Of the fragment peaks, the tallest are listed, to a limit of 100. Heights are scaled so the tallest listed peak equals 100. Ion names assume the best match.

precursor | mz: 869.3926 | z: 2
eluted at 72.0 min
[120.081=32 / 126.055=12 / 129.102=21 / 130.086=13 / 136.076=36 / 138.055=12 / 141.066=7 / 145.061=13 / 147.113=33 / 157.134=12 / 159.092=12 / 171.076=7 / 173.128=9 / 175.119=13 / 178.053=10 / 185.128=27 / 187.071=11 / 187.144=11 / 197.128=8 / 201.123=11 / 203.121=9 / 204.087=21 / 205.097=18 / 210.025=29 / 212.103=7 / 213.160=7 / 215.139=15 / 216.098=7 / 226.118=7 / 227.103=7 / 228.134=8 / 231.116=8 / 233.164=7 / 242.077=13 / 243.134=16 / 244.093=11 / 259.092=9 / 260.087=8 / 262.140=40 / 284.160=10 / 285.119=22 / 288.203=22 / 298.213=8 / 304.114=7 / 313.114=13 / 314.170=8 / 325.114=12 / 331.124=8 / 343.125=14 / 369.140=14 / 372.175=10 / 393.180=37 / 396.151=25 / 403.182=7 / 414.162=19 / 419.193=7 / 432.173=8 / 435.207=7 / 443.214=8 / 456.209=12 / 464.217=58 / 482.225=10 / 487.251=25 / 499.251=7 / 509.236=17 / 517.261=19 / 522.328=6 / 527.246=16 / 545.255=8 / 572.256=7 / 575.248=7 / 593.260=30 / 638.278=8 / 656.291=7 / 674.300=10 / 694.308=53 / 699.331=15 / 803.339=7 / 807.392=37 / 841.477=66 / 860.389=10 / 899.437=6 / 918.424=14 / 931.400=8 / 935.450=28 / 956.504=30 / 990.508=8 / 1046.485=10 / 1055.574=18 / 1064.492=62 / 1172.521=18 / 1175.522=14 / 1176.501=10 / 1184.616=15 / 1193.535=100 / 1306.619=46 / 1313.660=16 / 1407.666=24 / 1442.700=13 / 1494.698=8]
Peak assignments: 147.113 is y1 +K; 262.140 is y2 +D; 393.180 is y3 +M; 464.217 is y4 +A; 593.260 is y5 +E; 694.308 is y6 +T; 807.392 is y7 +L; 935.450 is y8 +Q; 1064.492 is y9 +E; 1193.535 is y10 +E; 1306.619 is y11 +L; 1407.666 is y12 +T; 1494.698 is y13 +S; 187.071 is b2 +AN(+0.98); 244.093 is b3 +G; 331.124 is b4 +S; 432.173 is b5 +T; 545.255 is b6 +L; 674.300 is b7 +E; 803.339 is b8 +E; 931.400 is b9 +Q; 129.102 is y1-H2O; 130.086 is y1-NH3; 575.248 is y5-H2O; 918.424 is y8-NH3; 1046.485 is y9-H2O; 1175.522 is y10-H2O; 1176.501 is y10-NH3; 313.114 is b4-H2O; 414.162 is b5-H2O; 527.246 is b6-H2O; 656.291 is b7-H2O; 216.098 is a3; 517.261 is a6; 860.389 is p-H2O++; 145.061 is int GS; 187.144 is int TL-CO; 197.128 is int TL-H2O; 215.139 is int TL; 242.077 is int N(+0.98)GS-H2O; 243.134 is int LE; 259.092 is int EE; 260.087 is int N(+0.98)GS; 372.175 is int LEE
Proposed peptides:
* AN(+0.98)GSTLEEQLTEAMDK 98%
Mods: deamidation on N2; Chemical formula: C70H116N18O31S; Monoisotopic mass: 1736.7775 Da; Intensity explained: 53%; Backbone bonds with an ion: 14 of 15; Source protein: Transaldolase (PLOB_00024972, A0ABN8MVQ3); Location: 61-76

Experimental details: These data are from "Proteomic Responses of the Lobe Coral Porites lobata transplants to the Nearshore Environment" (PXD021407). Sample source (organism): Porites lobata. Sample details: material: coral fragment; extract: host S9 post-mitochondrial protein fraction, tryptic digest. The proteins underwent trypsin digestion. Instrument: Q Exactive, HCD.